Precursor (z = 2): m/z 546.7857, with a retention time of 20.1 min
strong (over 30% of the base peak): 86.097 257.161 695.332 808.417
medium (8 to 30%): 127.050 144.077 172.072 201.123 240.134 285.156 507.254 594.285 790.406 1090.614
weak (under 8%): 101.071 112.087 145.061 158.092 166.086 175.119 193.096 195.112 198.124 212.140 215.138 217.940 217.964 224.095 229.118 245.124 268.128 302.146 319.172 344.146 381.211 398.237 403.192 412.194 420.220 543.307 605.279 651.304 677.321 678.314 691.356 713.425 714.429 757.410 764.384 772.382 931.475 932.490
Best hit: [Carbamidomethyl]-NILTSSTGSR - 85%
Molecular formula: C43H77N15O18; Intensity explained: 83%; Bond coverage: 8 of 9; Protein match: Collagen alpha-3(VI) chain (Col6a3, E9PWQ3); Location: 1115-1124
Fragment annotation:
imm. L/I	86.097
imm. R-NH3	112.087
internal GS-H2O	127.050
a1	144.077
internal GS	145.061
y1-NH3	158.092
b1	172.072
y1	175.119
internal LT	215.138
y2-NH3	245.124
a2	257.161
b2-NH3	268.128
b2	285.156
y3-NH3	302.146
y3	319.172
b3-NH3	381.211
b3	398.237
y4-NH3	403.192
y4	420.220
y5	507.254
y6	594.285
y7-H2O	677.321
y7	695.332
y8-H2O	790.406
y8	808.417

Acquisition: In terms of species, the sample is from Mus musculus. Recorded for this sample: strain: C57BL/6; material: knee joint cartilage; health: osteoarthritis (anterior cruciate ligament transection). For digestion, trypsin was used. Acquired on Q Exactive HF.